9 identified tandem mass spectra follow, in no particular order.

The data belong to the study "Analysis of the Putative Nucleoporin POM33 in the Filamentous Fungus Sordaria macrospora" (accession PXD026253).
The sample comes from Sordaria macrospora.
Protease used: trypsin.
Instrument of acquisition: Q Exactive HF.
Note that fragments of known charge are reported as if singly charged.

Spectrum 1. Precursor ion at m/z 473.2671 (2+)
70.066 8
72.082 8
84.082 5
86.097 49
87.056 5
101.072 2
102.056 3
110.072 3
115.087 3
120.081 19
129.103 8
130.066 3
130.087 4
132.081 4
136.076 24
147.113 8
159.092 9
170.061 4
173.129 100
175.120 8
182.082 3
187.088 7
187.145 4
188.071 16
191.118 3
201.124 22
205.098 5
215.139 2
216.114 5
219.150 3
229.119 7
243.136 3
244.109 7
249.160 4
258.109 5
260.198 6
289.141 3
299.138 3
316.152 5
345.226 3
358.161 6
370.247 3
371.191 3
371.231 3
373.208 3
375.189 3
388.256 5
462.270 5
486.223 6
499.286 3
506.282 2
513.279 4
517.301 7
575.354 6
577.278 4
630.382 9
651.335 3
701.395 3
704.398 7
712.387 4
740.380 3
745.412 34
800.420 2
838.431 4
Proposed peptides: {"SLDLEQLK": "99%"}
Annotation: {"immonium K-NH3": 84.082, "immonium L/I": 86.097, "immonium Q": 101.072, "immonium E": 102.056, "y1-H2O": 129.103, "y1-NH3": 130.087, "y1": 147.113, "a2": 173.129, "b2": 201.124, "internal LE-CO": 215.139, "internal LD": 229.119, "internal LE": 243.136, "internal EQ": 258.109, "y2": 260.198, "b3": 316.152, "internal DLE": 358.161, "y3-H2O": 370.247, "internal LEQ": 371.191, "y3-NH3": 371.231, "y6++": 373.208, "y3": 388.256, "internal DLEQ": 486.223, "y4-H2O": 499.286, "y4": 517.301, "y5": 630.382, "y6": 745.412}

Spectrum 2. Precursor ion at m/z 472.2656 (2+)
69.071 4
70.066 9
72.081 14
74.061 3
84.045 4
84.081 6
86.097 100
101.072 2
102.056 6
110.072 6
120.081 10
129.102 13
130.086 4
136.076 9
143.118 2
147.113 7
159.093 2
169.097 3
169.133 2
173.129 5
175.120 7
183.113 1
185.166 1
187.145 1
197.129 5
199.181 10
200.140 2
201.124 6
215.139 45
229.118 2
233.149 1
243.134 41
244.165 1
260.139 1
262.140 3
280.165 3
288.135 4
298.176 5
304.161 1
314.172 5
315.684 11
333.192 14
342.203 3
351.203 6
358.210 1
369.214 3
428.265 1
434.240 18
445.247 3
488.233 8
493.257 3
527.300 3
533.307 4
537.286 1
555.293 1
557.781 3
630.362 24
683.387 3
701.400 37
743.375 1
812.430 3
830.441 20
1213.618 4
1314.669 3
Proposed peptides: {"IEAPVTWK": "99%"}
Annotation: {"immonium P": 70.066, "immonium V": 72.081, "immonium T": 74.061, "immonium E-H2O": 84.045, "immonium K-NH3": 84.081, "immonium L/I": 86.097, "immonium E": 102.056, "y1-H2O": 129.102, "y1-NH3": 130.086, "y1": 147.113, "immonium W": 159.093, "internal AP": 169.097, "internal PV-CO": 169.133, "internal VT-CO": 173.129, "internal VT-H2O": 183.113, "internal PV": 197.129, "internal VT": 201.124, "a2": 215.139, "b2": 243.134, "internal TW-CO": 260.139, "internal PVT-H2O": 280.165, "internal TW": 288.135, "internal PVT": 298.176, "b3": 314.172, "y5++": 315.684, "y2": 333.192, "y6++": 351.203, "internal APVT": 369.214, "y3": 434.240, "y4": 533.307, "y5": 630.362, "y6-H2O": 683.387, "y6": 701.400, "y7-H2O": 812.430, "y7": 830.441}

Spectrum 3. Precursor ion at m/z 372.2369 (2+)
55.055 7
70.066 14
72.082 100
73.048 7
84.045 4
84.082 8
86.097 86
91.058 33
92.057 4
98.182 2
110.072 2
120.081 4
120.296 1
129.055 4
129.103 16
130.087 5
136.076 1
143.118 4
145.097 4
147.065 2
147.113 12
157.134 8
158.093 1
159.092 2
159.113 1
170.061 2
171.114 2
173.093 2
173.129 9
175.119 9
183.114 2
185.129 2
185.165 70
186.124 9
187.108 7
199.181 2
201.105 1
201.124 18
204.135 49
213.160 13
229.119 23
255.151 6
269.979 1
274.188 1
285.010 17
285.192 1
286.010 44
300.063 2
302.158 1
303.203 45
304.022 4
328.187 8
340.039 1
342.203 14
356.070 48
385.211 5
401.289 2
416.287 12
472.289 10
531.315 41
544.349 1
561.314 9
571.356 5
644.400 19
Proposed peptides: {"VLDIVGK": "99%"}
Annotation: {"immonium V": 72.082, "immonium K-NH3": 84.082, "immonium L/I": 86.097, "y1-H2O": 129.103, "y1-NH3": 130.087, "y1": 147.113, "a2": 185.165, "y2-H2O": 186.124, "y2-NH3": 187.108, "internal LD-CO": 201.124, "y2": 204.135, "b2": 213.160, "internal LD": 229.119, "y3-H2O": 285.192, "y3": 303.203, "b3": 328.187, "internal LDI": 342.203, "internal DIVG": 385.211, "y4": 416.287, "y5": 531.315, "y6": 644.400}

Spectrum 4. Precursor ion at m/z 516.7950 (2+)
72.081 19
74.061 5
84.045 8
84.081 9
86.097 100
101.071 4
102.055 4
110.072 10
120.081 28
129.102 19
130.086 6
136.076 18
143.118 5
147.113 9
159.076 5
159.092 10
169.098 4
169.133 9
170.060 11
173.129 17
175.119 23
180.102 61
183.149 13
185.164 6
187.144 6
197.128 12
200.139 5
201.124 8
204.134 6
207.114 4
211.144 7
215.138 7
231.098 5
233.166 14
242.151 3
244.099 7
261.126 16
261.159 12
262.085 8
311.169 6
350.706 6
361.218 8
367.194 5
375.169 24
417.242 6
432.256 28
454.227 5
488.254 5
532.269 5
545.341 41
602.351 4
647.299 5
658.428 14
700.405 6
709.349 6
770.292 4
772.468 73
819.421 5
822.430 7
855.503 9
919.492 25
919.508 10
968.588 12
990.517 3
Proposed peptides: {"IM[Oxidation]NLIASVR": "99%"}
Annotation: {"immonium V": 72.081, "immonium L/I": 86.097, "internal AS": 159.076, "y1": 175.119, "b2-CH4SO": 197.128, "b2": 261.126, "internal M[Oxidation]N": 262.085, "b3-CH4SO": 311.169, "y3": 361.218, "b3": 375.169, "y4": 432.256, "b4": 488.254, "y5": 545.341, "y6": 658.428, "y7": 772.468, "y8-CH4SO": 855.503, "y8": 919.508}

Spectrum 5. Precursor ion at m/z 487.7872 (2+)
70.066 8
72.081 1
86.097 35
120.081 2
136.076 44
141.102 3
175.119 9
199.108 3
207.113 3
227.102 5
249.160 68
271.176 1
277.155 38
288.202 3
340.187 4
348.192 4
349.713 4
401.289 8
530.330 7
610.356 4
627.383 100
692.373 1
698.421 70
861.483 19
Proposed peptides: {"LYAPEILR": "99%"}
Annotation: {"immonium P": 70.066, "immonium L/I": 86.097, "immonium Y": 136.076, "y1": 175.119, "internal PE-CO": 199.108, "internal PE": 227.102, "a2": 249.160, "y2-NH3": 271.176, "b2": 277.155, "y2": 288.202, "internal PEI": 340.187, "b3": 348.192, "y6++": 349.713, "y3": 401.289, "y4": 530.330, "y5-NH3": 610.356, "y5": 627.383, "y6": 698.421, "y7": 861.483}

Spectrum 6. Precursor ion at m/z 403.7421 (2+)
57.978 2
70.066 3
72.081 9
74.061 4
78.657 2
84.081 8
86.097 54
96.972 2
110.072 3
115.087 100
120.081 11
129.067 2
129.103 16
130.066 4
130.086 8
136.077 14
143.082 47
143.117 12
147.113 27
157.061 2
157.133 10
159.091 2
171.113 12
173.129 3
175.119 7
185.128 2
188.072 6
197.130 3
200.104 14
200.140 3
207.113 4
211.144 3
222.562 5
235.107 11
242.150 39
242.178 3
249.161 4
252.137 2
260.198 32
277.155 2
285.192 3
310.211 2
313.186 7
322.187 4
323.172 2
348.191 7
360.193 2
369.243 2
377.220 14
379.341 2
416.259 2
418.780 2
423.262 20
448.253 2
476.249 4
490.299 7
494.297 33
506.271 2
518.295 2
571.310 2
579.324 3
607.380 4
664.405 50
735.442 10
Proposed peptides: {"AAGLAYLK": "99%"}
Annotation: {"immonium K-NH3": 84.081, "immonium L/I": 86.097, "a2": 115.087, "internal AG": 129.067, "y1-H2O": 129.103, "y1-NH3": 130.086, "immonium Y": 136.077, "b2": 143.082, "internal GL-CO": 143.117, "y1": 147.113, "internal LA-CO": 157.133, "internal GL": 171.113, "internal LA": 185.128, "b3": 200.104, "internal AY-CO": 207.113, "internal AY": 235.107, "internal AGL": 242.150, "internal YL-CO": 249.161, "y2": 260.198, "internal YL": 277.155, "a4": 285.192, "b4": 313.186, "internal LAY": 348.191, "y3": 423.262, "y4": 494.297, "y5": 607.380, "y6": 664.405, "y7": 735.442}

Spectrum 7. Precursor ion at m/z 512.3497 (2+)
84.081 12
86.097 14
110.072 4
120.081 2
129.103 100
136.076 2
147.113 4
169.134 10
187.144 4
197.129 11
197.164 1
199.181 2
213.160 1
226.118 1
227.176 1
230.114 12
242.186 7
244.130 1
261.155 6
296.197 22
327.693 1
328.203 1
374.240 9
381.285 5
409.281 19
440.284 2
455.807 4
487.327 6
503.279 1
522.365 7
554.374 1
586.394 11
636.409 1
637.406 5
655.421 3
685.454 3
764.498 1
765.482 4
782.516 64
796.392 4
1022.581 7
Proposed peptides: {"IKPVVIINK": "99%"}
Annotation: {"immonium K-NH3": 84.081, "immonium L/I": 86.097, "y1-H2O": 129.103, "y1": 147.113, "b2": 242.186, "y2-NH3": 244.130, "y2": 261.155, "internal PVV": 296.197, "y3": 374.240, "internal PVVI": 409.281, "internal VIIN": 440.284, "y8++": 455.807, "y4": 487.327, "internal PVVII": 522.365, "y5": 586.394, "internal PVVIIN": 636.409, "y6": 685.454, "y7-NH3": 765.482, "y7": 782.516}

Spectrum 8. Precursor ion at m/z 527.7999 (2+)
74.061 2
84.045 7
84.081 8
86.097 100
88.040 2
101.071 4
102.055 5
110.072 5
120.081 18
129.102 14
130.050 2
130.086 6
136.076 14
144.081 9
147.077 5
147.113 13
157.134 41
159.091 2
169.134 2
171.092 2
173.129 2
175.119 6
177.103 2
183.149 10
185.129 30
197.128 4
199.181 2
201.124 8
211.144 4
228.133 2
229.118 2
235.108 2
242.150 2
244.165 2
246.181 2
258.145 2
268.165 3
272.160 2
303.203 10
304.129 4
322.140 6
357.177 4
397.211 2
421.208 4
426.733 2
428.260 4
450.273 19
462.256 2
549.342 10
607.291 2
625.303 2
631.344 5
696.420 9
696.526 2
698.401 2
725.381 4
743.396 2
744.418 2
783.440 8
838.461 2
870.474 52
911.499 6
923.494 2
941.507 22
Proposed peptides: {"LASSFVFGVK": "99%"}
Annotation: {"immonium K-NH3": 84.081, "immonium L/I": 86.097, "immonium F": 120.081, "y1-H2O": 129.102, "y1-NH3": 130.086, "y1": 147.113, "a2": 157.134, "b2": 185.129, "internal SF": 235.108, "a3": 244.165, "y2": 246.181, "b3": 272.160, "y3": 303.203, "internal SSF-H2O": 304.129, "internal SSF": 322.140, "internal SSFV": 421.208, "y8-H2O++": 426.733, "y4": 450.273, "y9-H2O++": 462.256, "y5": 549.342, "y7": 783.440, "y8": 870.474, "y9-H2O": 923.494, "y9": 941.507}

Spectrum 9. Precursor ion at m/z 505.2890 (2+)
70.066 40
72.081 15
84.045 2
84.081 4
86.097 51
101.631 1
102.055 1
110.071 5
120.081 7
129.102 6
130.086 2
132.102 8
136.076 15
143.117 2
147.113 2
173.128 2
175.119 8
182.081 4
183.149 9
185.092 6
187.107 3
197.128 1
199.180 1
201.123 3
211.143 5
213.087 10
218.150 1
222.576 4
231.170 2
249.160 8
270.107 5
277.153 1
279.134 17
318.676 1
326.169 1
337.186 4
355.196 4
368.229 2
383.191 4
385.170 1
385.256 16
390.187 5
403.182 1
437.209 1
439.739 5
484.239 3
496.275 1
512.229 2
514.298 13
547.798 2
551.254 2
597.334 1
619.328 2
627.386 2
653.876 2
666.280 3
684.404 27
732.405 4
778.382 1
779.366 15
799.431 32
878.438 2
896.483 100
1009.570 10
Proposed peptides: {"IPDGLEPLR": "99%"}
Annotation: {"immonium P": 70.066, "immonium E-H2O": 84.045, "immonium L/I": 86.097, "immonium E": 102.055, "y1": 175.119, "a2": 183.149, "internal PD-CO": 185.092, "b2": 211.143, "internal PD": 213.087, "internal PDG": 270.107, "b3": 326.169, "a4": 355.196, "y3-NH3": 368.229, "b4": 383.191, "y3": 385.256, "y8-H2O++": 439.739, "b5": 496.275, "y4": 514.298, "y5": 627.386, "y6": 684.404, "y7": 799.431, "y8": 896.483, "parent": 1009.570}